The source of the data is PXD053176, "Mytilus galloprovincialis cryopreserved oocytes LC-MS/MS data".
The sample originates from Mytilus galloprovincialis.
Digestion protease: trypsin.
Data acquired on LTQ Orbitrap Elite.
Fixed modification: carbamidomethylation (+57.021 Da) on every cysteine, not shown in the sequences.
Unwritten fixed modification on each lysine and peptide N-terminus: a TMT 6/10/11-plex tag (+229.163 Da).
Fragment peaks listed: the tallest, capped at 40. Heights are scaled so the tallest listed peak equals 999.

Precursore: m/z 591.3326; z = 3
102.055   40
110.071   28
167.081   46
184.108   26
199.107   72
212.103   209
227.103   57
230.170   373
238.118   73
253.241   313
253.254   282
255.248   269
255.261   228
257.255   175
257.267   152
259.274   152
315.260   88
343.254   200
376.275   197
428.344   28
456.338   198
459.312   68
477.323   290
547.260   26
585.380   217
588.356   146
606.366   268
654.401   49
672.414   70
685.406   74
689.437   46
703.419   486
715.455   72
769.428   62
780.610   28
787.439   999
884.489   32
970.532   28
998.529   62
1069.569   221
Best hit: LLESDPNAPETK, confident
Chemical formula: C72[13C]8H132N16[15N]2O26
Precursor error: -0.5 ppm
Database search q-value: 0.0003
Protein match: Vitellogenin domain-containing protein (MGAL_10B018460, A0A8B6HK88)
Species: Mytilus galloprovincialis
Identified fragments: {"b5": 787.44, "y4": 703.42, "intact tag": 230.17, "y2": 477.32, "y3": 606.37, "b8": 1069.57, "b3": 585.38, "int PN": 212.10, "b1": 343.25, "b2": 456.34, "y1": 376.28, "y3-H2O": 588.36, "a1": 315.26, "y4-H2O": 685.41, "int PE-CO": 199.11, "b4": 672.41, "y2-H2O": 459.31, "b7": 998.53, "b5-H2O": 769.43, "int PE": 227.10, "b4-H2O": 654.40, "imm. E": 102.06, "b6": 884.49, "a2": 428.34, "int PN-CO": 184.11}